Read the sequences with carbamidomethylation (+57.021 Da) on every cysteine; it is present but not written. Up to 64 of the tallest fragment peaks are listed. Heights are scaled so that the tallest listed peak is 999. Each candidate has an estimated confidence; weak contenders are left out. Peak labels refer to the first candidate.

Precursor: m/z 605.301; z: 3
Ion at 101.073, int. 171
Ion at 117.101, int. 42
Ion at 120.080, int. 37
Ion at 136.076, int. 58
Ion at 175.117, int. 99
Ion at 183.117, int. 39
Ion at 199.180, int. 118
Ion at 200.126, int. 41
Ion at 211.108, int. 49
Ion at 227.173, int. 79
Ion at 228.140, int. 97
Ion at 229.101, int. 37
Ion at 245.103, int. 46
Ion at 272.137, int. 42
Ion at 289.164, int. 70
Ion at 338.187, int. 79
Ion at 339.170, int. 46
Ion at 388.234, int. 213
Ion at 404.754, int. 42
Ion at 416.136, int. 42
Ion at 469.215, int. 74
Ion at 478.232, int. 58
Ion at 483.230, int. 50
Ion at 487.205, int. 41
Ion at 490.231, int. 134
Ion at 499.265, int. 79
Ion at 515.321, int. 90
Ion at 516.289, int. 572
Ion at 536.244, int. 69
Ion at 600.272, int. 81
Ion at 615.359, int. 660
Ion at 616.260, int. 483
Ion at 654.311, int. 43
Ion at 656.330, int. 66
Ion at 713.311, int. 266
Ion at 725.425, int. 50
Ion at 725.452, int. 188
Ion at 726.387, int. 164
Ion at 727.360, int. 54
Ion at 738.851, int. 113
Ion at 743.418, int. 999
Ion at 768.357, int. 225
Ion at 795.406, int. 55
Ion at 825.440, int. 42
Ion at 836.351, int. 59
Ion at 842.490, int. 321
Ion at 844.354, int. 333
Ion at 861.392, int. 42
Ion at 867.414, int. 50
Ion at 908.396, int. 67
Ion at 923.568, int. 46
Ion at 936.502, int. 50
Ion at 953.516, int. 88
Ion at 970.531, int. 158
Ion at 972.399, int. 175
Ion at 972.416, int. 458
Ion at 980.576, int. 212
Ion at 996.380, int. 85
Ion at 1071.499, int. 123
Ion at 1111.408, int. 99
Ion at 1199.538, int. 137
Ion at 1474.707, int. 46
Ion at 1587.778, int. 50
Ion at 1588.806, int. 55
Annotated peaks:
ion	m/z
immonium Q	101.07
y1+	175.12
internal PM	229.10
y2-NH3+	272.14
y2+	289.16
b3+	338.19
y3+	388.23
b4+	469.22
y4-NH3+	499.27
y4+	516.29
b9++	536.24
b10++	600.27
y5+	615.36
b5+	616.26
b6+	713.31
y6-NH3+	726.39
y12++	738.85
y6+	743.42
y7+	842.49
b7+	844.35
y8-NH3+	953.52
y8+	970.53
b8+	972.42
b9+	1071.50
b10+	1199.54
ID: TVHMM(+15.99)PMQVQVQVNR (moderate) / TVHM(+15.99)MPMQVQVQVNR (very low)
Positional isomers that this scan does not fully resolve.

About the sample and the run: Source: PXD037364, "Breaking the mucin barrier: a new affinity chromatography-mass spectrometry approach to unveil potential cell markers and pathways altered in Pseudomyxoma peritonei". The study's record names Homo sapiens and Trypanosoma cruzi cruzi. Proteins were cut into peptides with trypsin. The mass spectrometer used for acquisition was TripleTOF 6600.